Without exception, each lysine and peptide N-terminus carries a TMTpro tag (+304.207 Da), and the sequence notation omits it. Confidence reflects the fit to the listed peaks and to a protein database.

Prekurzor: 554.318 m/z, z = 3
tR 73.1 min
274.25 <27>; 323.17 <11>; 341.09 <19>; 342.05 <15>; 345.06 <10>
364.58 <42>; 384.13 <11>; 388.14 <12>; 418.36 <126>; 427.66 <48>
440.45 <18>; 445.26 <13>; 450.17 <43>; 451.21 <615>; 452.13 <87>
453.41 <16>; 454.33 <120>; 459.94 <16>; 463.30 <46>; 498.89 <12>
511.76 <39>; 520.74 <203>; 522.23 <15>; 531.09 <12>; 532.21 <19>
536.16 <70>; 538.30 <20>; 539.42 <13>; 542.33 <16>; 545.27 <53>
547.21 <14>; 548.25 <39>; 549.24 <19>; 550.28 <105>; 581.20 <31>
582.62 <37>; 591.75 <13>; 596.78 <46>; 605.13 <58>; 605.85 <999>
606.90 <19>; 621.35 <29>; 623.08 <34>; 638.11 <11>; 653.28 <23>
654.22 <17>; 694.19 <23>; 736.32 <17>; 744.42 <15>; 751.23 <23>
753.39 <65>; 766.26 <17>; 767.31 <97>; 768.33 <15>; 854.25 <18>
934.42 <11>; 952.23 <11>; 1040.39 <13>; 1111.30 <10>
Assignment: IYGESADAVK
How sure: 99%
Alternatives: n/a
Modified residues: only the fixed ones
Calculated monoisotopic mass: 1659.9329 Da
Share of listed intensity explained: 72%
Bonds covered: 7 of 9
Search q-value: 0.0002
From protein: RNA-binding protein FXR1 (FXR1, P51114)
Protein positions: 264-273
Precursor neutral mass: 1659.932 Da
Residues the ladder does not order: I1-Y2, G3-E4
Marked peaks: 605.85 -> b9++ | 451.21 -> y1 | 520.74 -> b7++ | 418.36 -> b1 or b5-H2O++ | 454.33 -> b6-H2O++ | 550.28 -> y2 | 767.31 -> b4 | 452.13 -> y1 isotope | 427.66 -> b5++ | 463.30 -> b6++ | 596.78 -> b9-H2O++ | 511.76 -> b7-H2O++ | 581.20 -> b2 | 621.35 -> y3 | 768.33 -> b4 isotope

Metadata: Organism of origin: Homo sapiens. Proteins were digested with trypsin. Instrument: Orbitrap Fusion Lumos; fragmentation: CID. Fragments were measured at unit resolution, so match them within 0.5 m/z.